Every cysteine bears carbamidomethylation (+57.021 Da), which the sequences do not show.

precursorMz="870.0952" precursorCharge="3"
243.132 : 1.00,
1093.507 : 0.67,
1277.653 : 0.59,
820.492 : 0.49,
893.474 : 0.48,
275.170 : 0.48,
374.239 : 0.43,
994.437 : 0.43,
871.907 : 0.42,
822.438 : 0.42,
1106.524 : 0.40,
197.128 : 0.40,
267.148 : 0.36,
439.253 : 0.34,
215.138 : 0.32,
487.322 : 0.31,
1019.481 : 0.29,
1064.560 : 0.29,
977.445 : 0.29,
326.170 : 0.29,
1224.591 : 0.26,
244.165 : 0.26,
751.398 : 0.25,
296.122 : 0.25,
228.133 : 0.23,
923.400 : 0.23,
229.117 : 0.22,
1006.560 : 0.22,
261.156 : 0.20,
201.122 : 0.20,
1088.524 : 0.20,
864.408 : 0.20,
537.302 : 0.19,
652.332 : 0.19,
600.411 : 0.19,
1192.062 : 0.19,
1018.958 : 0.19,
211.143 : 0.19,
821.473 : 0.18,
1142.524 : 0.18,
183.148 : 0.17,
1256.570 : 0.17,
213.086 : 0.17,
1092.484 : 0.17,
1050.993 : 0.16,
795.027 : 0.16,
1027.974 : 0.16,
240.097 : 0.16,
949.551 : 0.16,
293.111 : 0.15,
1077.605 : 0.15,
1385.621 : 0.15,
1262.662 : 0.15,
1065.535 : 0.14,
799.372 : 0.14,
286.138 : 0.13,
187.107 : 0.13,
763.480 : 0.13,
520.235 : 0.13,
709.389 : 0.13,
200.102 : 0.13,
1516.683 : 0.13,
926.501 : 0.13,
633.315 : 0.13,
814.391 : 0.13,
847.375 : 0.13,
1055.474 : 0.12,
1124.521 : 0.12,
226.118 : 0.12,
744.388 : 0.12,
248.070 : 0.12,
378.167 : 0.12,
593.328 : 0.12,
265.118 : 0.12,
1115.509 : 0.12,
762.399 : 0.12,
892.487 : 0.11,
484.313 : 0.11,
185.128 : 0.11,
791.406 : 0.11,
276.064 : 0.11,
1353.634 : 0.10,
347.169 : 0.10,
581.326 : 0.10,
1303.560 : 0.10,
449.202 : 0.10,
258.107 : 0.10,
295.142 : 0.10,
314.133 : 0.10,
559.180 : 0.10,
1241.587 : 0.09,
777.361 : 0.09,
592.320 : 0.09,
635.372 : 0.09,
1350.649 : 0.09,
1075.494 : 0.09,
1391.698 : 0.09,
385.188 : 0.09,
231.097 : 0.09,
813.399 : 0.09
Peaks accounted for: 275.170 [y3 +GAK]; 374.239 [y4 +V]; 487.322 [y5 +L]; 244.165 [y5++]; 600.411 [y6 +I]; 820.492 [y8 +GY]; 295.142 [b2 +FF]; 923.400 [b7]; 994.437 [b8 +A]; 1093.507 [b9 +V]; 1256.570 [b10 +Y]; 1385.621 [b11 +E]; 201.122 [y2-NH3]; 1075.494 [b9-H2O]; 267.148 [a2]; 864.408 [precursor-NH3+++]; 228.133 [int. VGA]
Potential peptides: {"FFTFDHQAVYECDKGYILVGAK": 0.90}
Modified residues: only the fixed ones | Elemental formula: C122H174N28O34S | Precursor error: +6.5 ppm | Cleavages seen: 11 of 21 | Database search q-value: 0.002 | Stretches of unproven order: T3-Q7, C12-K14, G15-Y16, G20-K22

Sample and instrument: The sample was digested using trypsin.